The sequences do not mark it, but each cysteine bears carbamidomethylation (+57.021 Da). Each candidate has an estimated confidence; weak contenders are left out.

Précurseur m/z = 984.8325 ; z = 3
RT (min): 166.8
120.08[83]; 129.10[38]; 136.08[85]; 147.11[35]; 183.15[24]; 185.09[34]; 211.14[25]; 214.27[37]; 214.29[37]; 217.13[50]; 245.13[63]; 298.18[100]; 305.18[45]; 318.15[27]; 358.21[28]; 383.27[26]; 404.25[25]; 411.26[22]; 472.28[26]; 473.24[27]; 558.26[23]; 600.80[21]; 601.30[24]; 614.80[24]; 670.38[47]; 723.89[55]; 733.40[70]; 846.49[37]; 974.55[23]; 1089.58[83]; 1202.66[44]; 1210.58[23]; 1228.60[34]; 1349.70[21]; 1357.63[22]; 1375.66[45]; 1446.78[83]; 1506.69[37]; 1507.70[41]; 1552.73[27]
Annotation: 136.08 = Y immonium, 120.08 = F immonium, 1089.58 = y10, 1446.78 = y13, 733.40 = y7, 245.13 = internal PF, 723.89 = y13++, 217.13 = internal PF-CO, 305.18 = y3, 1375.66 = b12, 1202.66 = y11, 1507.70 = b13 iso1, 129.10 = y1-H2O, 846.49 = y8, 1506.69 = b13, 147.11 = y1, 1228.60 = b11, 358.21 = internal PFI, 473.24 = internal PFID, 404.25 = y4, 601.30 = internal PFIDQ, 614.80 = b11++, 974.55 = y9, 558.26 = b10++, 1210.58 = b11-H2O, 1357.63 = b12-H2O
Putative IDs: {"EGVLNNYHSTLFMPFIDQISELVGTK": 0.90}
PTMs: none; Theoretical neutral mass: 2951.4739 Da; Mass error: +0.6 ppm; Share of listed intensity explained: 71%; Observed mass: 2951.476 Da

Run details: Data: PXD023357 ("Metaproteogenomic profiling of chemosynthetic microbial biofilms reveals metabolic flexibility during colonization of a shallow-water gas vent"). Experimental condition: organism: microbial mat metagenome (Epsilon- and Gammaproteobacteria); material: filamentous microbial biofilm; setting: shallow-water marine gas vent, about 3 m depth; extract: total protein, Laemmli buffer and urea, in-gel trypsin digest; method: label-free nanoLC-MS/MS, C18, Q Exactive HF, data-dependent acquisition. Proteolysis: trypsin.